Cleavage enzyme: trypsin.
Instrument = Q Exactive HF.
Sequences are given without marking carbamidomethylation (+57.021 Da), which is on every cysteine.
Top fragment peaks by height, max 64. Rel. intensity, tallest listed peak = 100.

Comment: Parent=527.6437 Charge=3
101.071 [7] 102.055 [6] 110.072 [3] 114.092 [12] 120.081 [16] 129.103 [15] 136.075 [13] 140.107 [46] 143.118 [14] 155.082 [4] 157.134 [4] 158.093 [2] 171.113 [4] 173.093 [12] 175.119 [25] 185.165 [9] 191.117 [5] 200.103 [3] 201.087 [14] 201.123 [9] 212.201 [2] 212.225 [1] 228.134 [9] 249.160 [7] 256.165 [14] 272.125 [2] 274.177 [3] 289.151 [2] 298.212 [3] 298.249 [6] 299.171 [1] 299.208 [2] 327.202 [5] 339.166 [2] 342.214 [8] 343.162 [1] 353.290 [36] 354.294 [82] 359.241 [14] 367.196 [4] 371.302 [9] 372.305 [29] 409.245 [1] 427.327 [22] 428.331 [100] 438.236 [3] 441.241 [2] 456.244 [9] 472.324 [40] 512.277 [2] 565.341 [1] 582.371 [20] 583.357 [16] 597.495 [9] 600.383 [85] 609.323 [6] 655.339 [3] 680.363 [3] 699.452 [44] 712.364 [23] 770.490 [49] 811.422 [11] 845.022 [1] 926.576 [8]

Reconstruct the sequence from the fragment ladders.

From precursor m/z 527.6437 and charge 3+, the neutral mass comes to 1579.909 Da.

With water plus a proton (19.018) as the starting point, the y ladder from the C-terminus reads:
y1 175.119: +156.101 = R
y(n) 359.241: +184.122 = a gap consistent with A + L/I
y(n) 472.324: +113.083 = L/I
y(n) 600.383: +128.059 = Q
y(n) 699.452: +99.069 = V
y(n) 770.490: +71.038 = A
y(n) 926.576: +156.086 = a gap consistent with R, or G + V
Between the last y ion and the whole peptide (MH+): 654.34 = unidentified residues

Stepping through the b ions from the N-terminus, beginning from a proton (1.007):
b2 201.087: +200.080 = a gap consistent with A + E
b3 272.125: +71.038 = A
b(n) 456.244: +184.119 = a gap consistent with A + L/I
b(n) 655.339: +199.095 = a gap consistent with A + Q
b(n) 712.364: +57.025 = G

The complement of y 770.490 lies 99.07 from b 712.364: V

From these steps alone: [200.080]A[184.119][199.095]GVAVQL[184.122]R. L is written for L/I.

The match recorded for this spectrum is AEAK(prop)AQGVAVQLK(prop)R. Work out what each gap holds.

AE weighs 200.080, for the gap of 200.080.
K(prop) weighs 184.121, for the gap of 184.119.
AQ weighs 199.096, for the gap of 199.095.
K(prop) weighs 184.121, for the gap of 184.122.
Calculated mass 1579.905 Da; observed 1579.909 Da.

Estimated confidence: probable
Peaks accounted for: y(4) at 600.383 | y(6) at 770.490 | y(5) at 699.452 | y(3) at 472.324 | y(1) at 175.119 | b(7) at 712.364 | y(4)-H2O at 582.371 | y(4)-NH3 at 583.357 | b(2) at 201.087 | y(2) at 359.241 | a(2) at 173.093 | int(GVA) at 228.134 | b(4) at 456.244 | y(2)-NH3 at 342.214 | y(8) at 926.576 | immonium Q at 101.071 | immonium E at 102.055 | int(AK(prop)A) at 327.202 | b(4)-H2O at 438.236 | b(6) at 655.339 | b(3) at 272.125 | y(1)-NH3 at 158.093 | int(AVQ) at 299.171